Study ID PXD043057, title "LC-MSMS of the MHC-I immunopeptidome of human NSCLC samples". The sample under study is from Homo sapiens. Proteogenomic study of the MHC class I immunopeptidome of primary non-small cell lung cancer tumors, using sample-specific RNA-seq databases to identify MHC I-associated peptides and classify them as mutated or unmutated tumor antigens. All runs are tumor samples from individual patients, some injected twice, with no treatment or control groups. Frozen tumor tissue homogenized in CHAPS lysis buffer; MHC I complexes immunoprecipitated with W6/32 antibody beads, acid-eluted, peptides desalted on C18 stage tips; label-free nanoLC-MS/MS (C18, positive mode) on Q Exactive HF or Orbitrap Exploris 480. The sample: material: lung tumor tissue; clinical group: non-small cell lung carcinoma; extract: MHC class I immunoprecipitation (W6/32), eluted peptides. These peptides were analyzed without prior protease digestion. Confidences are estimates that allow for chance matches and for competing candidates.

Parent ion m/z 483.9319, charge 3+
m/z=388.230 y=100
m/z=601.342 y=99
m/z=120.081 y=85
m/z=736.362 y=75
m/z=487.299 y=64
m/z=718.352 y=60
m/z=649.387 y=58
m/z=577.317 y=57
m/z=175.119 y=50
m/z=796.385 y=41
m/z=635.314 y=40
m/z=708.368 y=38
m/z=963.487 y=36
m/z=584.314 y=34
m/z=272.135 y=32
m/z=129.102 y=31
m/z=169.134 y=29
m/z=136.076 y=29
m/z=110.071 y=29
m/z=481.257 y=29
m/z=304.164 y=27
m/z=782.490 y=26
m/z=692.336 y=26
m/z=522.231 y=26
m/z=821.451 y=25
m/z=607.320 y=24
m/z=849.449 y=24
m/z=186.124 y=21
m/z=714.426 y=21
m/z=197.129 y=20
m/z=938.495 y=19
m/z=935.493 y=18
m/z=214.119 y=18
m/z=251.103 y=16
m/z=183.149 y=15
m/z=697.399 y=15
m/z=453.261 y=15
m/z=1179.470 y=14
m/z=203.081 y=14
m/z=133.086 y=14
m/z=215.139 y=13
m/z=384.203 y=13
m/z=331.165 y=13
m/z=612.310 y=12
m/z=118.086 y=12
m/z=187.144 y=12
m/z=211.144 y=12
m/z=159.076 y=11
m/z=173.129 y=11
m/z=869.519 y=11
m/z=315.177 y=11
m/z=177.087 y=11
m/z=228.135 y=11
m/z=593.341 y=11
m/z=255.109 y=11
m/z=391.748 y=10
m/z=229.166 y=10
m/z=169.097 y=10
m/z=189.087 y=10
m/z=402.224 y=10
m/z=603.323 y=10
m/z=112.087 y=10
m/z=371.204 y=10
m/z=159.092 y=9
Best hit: DYRSLTLNVVNR, probability 0.99
PTMs: none
Calculated monoisotopic mass: 1448.7736 Da
Error: +0.2 ppm
Backbone bonds with an ion: 7 of 11
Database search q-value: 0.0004
Protein's organism: Homo sapiens
Stretches of unproven order: D1-S4, V10-N11
Fragment annotation: 112.087 imm. R-NH3 | 136.076 imm. Y | 175.119 y1 | 186.124 int NV-CO | 187.144 int LT-CO | 197.129 int LT-H2O | 214.119 int NV | 215.139 int LT | 228.135 int LN | 251.103 a2 | 272.135 y2-NH3 | 371.204 y3-NH3 | 388.230 y3 | 487.299 y4 | 522.231 b4 | 584.314 y5-NH3 | 601.342 y5 | 607.320 a5 | 635.314 b5 | 697.399 y6-NH3 | 708.368 a6 | 714.426 y6 | 718.352 b6-H2O | 736.362 b6 | 821.451 a7 | 849.449 b7 | 935.493 a8 | 963.487 b8